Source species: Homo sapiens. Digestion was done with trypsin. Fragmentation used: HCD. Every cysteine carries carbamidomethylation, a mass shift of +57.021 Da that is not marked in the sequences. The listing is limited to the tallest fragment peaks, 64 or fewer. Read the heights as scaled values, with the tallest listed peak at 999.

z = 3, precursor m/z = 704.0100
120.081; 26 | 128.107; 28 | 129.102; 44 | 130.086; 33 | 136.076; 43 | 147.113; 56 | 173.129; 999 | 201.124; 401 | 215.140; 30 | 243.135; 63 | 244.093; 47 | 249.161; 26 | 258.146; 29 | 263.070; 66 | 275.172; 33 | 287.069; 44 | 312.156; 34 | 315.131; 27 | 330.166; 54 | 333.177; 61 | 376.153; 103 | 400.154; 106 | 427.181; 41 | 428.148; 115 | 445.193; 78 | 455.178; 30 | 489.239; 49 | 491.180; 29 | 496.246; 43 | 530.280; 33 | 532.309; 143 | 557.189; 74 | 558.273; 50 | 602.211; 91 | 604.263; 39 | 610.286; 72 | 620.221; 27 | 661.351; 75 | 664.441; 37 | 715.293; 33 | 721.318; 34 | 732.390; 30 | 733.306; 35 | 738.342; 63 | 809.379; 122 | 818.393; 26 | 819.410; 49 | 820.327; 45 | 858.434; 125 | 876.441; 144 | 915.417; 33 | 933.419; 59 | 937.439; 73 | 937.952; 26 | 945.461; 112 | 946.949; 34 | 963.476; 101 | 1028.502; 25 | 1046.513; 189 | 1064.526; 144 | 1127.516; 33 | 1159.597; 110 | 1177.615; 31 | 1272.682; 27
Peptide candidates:
#1 SLEDIDM(+15.99)LLTSGSAEGSLQK (almost certain, 99%)
Precursor error: -3.1 ppm | Matched intensity: 71% | Protein match: Outer dynein arm-docking complex subunit 4 (ODAD4, Q96NG3) | Residues: 277-296 | Protein's organism: Homo sapiens | Measured neutral mass: 2109.008 Da
Peak labels:
120.081; 26 = none | 128.107; 28 = none | 129.102; 44 = y1-H2O | 130.086; 33 = y1-NH3 | 136.076; 43 = none | 147.113; 56 = y1 | 173.129; 999 = a2 | 201.124; 401 = b2 | 215.140; 30 = int(LT) | 243.135; 63 = int(LE) | 244.093; 47 = none | 249.161; 26 = none | 258.146; 29 = y2-NH3 | 263.070; 66 = int(DM(+15.99)) | 275.172; 33 = y2 | 287.069; 44 = none | 312.156; 34 = b3-H2O | 315.131; 27 = none | 330.166; 54 = b3 | 333.177; 61 = none | 376.153; 103 = int(IDM(+15.99)) | 400.154; 106 = none | 427.181; 41 = b4-H2O | 428.148; 115 = none | 445.193; 78 = b4 | 455.178; 30 = none | 489.239; 49 = int(IDM(+15.99)L) | 491.180; 29 = int(DIDM(+15.99)) | 496.246; 43 = none | 530.280; 33 = a5 | 532.309; 143 = y5 | 557.189; 74 = none | 558.273; 50 = b5 | 602.211; 91 = none | 604.263; 39 = none | 610.286; 72 = none | 620.221; 27 = none | 661.351; 75 = y6 | 664.441; 37 = none | 715.293; 33 = none | 721.318; 34 = none | 732.390; 30 = y7 | 733.306; 35 = none | 738.342; 63 = none | 809.379; 122 = none | 818.393; 26 = none | 819.410; 49 = none | 820.327; 45 = none | 858.434; 125 = y9-H2O | 876.441; 144 = y9 | 915.417; 33 = b8-H2O | 933.419; 59 = b8 | 937.439; 73 = none | 937.952; 26 = none | 945.461; 112 = y10-H2O | 946.949; 34 = y18-NH3++ | 963.476; 101 = y10 | 1028.502; 25 = b9-H2O | 1046.513; 189 = b9 | 1064.526; 144 = y11 | 1127.516; 33 = none | 1159.597; 110 = y12-H2O | 1177.615; 31 = y12 | 1272.682; 27 = y13-H2O